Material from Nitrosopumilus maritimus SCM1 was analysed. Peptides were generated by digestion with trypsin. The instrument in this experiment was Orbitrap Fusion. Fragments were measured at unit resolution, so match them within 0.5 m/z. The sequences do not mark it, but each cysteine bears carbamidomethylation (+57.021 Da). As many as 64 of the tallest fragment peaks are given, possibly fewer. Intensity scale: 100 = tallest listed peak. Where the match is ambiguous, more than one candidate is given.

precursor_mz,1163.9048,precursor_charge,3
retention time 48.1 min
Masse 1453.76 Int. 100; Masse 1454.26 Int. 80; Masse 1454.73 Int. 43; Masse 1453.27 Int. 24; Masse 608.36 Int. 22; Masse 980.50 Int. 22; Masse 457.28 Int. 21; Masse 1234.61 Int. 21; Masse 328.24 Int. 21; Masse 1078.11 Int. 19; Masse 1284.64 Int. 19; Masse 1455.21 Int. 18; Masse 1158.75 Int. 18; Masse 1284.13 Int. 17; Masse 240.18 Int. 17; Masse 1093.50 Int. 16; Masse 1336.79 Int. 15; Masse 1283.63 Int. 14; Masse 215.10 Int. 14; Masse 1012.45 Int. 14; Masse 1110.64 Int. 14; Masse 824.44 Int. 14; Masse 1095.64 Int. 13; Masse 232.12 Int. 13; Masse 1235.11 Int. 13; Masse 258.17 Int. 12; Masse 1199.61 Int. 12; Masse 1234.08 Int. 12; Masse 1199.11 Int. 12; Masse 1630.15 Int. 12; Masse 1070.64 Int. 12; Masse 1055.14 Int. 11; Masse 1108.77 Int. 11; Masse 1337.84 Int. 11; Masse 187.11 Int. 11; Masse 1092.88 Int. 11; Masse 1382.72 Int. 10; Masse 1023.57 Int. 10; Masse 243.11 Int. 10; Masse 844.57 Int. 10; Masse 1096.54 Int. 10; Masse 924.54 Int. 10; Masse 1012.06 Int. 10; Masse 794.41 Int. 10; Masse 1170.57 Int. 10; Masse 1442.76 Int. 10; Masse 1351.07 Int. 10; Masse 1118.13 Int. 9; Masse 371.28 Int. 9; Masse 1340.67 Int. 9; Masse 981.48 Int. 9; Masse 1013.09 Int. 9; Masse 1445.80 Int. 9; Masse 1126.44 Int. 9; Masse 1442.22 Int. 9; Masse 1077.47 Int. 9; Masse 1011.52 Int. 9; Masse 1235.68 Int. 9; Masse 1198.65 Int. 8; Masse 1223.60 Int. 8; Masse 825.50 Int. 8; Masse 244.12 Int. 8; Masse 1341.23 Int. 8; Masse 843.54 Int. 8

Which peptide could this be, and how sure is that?
DVIEKPEIVAGGGAPESFAASQLKDWADNFDGR
ID confidence: firm

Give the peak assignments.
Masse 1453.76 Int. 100 unassigned; Masse 1454.26 Int. 80 unassigned; Masse 1454.73 Int. 43 unassigned; Masse 1453.27 Int. 24 y28++; Masse 608.36 Int. 22 y5; Masse 980.50 Int. 22 y8; Masse 457.28 Int. 21 b4; Masse 1234.61 Int. 21 unassigned; Masse 328.24 Int. 21 b3; Masse 1078.11 Int. 19 unassigned; Masse 1284.64 Int. 19 unassigned; Masse 1455.21 Int. 18 unassigned; Masse 1158.75 Int. 18 unassigned; Masse 1284.13 Int. 17 unassigned; Masse 240.18 Int. 17 unassigned; Masse 1093.50 Int. 16 unassigned; Masse 1336.79 Int. 15 b14 or y11; Masse 1283.63 Int. 14 y25++; Masse 215.10 Int. 14 b2; Masse 1012.45 Int. 14 unassigned; Masse 1110.64 Int. 14 unassigned; Masse 824.44 Int. 14 unassigned; Masse 1095.64 Int. 13 y9; Masse 232.12 Int. 13 y2; Masse 1235.11 Int. 13 unassigned; Masse 258.17 Int. 12 unassigned; Masse 1199.61 Int. 12 unassigned; Masse 1234.08 Int. 12 y24++; Masse 1199.11 Int. 12 unassigned; Masse 1630.15 Int. 12 b31++; Masse 1070.64 Int. 12 unassigned; Masse 1055.14 Int. 11 y30+++; Masse 1108.77 Int. 11 unassigned; Masse 1337.84 Int. 11 unassigned; Masse 187.11 Int. 11 a2; Masse 1092.88 Int. 11 y31+++; Masse 1382.72 Int. 10 unassigned; Masse 1023.57 Int. 10 b9; Masse 243.11 Int. 10 unassigned; Masse 844.57 Int. 10 unassigned; Masse 1096.54 Int. 10 y9 isotope; Masse 924.54 Int. 10 b8; Masse 1012.06 Int. 10 y29+++; Masse 794.41 Int. 10 y7; Masse 1170.57 Int. 10 unassigned; Masse 1442.76 Int. 10 unassigned; Masse 1351.07 Int. 10 unassigned; Masse 1118.13 Int. 9 unassigned; Masse 371.28 Int. 9 unassigned; Masse 1340.67 Int. 9 unassigned; Masse 981.48 Int. 9 y8 isotope; Masse 1013.09 Int. 9 unassigned; Masse 1445.80 Int. 9 unassigned; Masse 1126.44 Int. 9 unassigned; Masse 1442.22 Int. 9 unassigned; Masse 1077.47 Int. 9 unassigned; Masse 1011.52 Int. 9 unassigned; Masse 1235.68 Int. 9 unassigned; Masse 1198.65 Int. 8 unassigned; Masse 1223.60 Int. 8 y10; Masse 825.50 Int. 8 unassigned; Masse 244.12 Int. 8 unassigned; Masse 1341.23 Int. 8 unassigned; Masse 843.54 Int. 8 unassigned